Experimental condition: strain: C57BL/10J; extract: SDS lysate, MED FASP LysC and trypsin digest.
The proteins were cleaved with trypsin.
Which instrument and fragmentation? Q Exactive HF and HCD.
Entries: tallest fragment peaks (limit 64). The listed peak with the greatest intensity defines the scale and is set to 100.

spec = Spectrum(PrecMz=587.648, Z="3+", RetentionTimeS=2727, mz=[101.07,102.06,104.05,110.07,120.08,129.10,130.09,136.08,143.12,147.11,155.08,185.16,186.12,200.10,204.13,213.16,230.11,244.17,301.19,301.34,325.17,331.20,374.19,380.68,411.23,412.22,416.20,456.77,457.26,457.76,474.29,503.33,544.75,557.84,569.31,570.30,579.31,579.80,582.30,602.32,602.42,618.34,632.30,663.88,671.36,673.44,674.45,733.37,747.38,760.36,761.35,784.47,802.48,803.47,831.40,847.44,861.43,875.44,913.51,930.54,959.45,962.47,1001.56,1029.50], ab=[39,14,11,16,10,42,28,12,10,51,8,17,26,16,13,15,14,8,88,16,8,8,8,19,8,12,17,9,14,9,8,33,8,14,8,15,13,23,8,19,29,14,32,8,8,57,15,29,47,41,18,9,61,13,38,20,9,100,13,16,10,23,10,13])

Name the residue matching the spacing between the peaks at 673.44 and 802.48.
gap=129.04; residue=glutamate (E); residue mass=129.04

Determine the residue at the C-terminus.
Lysine (K).

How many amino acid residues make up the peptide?
15 residues.

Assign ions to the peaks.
{"101.07": "imm. Q", "102.06": "imm. E", "104.05": "imm. M", "129.10": "y1-H2O", "130.09": "y1-NH3", "147.11": "y1", "186.12": "a2", "380.68": "b6(2+)", "416.20": "b7(2+)", "456.77": "y8-H2O(2+)", "457.26": "y8-NH3(2+)", "503.33": "y4", "544.75": "b9(2+)", "632.30": "b5", "673.44": "y6", "760.36": "b6", "784.47": "y7-H2O", "802.48": "y7", "831.40": "b7", "913.51": "y8-NH3", "930.54": "y8", "959.45": "b8"}

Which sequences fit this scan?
{"NVRMMQAQEAVSRIK": "99%"}